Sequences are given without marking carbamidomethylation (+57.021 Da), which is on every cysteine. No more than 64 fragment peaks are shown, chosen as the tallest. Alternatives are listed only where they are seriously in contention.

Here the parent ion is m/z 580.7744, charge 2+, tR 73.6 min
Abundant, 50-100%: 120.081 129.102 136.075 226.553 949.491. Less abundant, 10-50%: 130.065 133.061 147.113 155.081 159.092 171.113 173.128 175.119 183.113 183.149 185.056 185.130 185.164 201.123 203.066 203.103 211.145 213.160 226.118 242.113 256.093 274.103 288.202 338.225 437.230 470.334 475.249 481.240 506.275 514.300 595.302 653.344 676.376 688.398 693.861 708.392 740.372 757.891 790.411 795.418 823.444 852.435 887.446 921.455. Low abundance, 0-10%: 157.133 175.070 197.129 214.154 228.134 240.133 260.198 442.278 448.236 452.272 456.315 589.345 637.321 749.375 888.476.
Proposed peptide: DSAFSFAM[+15.9949]IR, 0.99
Mods: oxidation on M8 | Calculated mass: 1159.5332 Da | Precursor error: +0.9 ppm | Cleavages seen: 7 of 9 | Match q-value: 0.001 | Taxon: Fervidobacterium pennivorans | Measured neutral mass: 1159.534 Da
Fragment matches: y1 +R at 175.119; y2 +I at 288.202; y4 +AM[+15.9949] at 506.275; y5 +F at 653.344; y6 +S at 740.372; y7 +F at 887.446; b2 +DS at 203.066; b3 +A at 274.103; y4-CH4SO at 442.278; y5-CH4SO at 589.345; y6-CH4SO at 676.376; y7-CH4SO at 823.444; b2-H2O at 185.056; b3-H2O at 256.093; a2 at 175.070; imm F at 120.081

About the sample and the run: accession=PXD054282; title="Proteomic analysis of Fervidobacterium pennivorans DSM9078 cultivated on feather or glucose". This sample is of Fervidobacterium pennivorans DSM 9078 origin. Experimental condition: strain: DSM 9078; genome: CP003260. Proteolysis was carried out with trypsin. Data were collected on Orbitrap Exploris 480.